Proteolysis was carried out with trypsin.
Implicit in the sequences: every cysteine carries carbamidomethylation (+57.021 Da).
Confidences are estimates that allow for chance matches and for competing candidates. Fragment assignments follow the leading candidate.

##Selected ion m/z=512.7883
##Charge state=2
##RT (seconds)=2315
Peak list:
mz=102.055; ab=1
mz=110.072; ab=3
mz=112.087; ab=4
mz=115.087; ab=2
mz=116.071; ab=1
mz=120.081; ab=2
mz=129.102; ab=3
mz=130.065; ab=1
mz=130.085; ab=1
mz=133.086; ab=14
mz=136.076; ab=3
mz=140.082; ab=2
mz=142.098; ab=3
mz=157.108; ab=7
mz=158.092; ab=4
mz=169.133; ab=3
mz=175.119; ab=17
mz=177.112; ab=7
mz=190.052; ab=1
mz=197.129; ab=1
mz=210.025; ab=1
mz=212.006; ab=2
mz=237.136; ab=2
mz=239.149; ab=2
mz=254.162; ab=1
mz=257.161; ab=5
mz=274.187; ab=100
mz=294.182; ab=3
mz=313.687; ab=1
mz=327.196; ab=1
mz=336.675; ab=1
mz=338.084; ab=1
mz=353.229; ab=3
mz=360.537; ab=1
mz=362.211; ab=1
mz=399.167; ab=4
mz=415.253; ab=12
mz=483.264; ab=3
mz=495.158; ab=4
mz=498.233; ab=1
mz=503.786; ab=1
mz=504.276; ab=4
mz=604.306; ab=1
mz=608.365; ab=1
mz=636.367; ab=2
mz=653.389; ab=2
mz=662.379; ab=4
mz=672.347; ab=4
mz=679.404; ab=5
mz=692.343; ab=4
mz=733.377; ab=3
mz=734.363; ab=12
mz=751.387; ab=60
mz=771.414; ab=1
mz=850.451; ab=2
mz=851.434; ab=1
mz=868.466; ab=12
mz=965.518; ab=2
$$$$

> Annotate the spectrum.
  175.119 y1
  274.187 y2
  672.347 y5
  336.675 y5^2
  771.414 y6
  868.466 y7
  254.162 b2
  353.229 b3
  636.367 b5
  751.387 b6
  850.451 b7
  157.108 y1-18
  158.092 y1-17
  257.161 y2-17
  851.434 y7-17
  237.136 b2-17
  733.377 b6-18
  734.363 b6-17
  608.365 a5
  503.786 p-18^2
  504.276 p-17^2
  169.133 int(PV-28)
  197.129 int(PV)
  294.182 int(PVP)
  399.167 int(PWD)
  498.233 int(VPWD)
  112.087 immonium R-17

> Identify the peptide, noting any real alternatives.
1. RPVPWDVR [99%]

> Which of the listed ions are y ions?
y1, y2, y5, y6 and y7.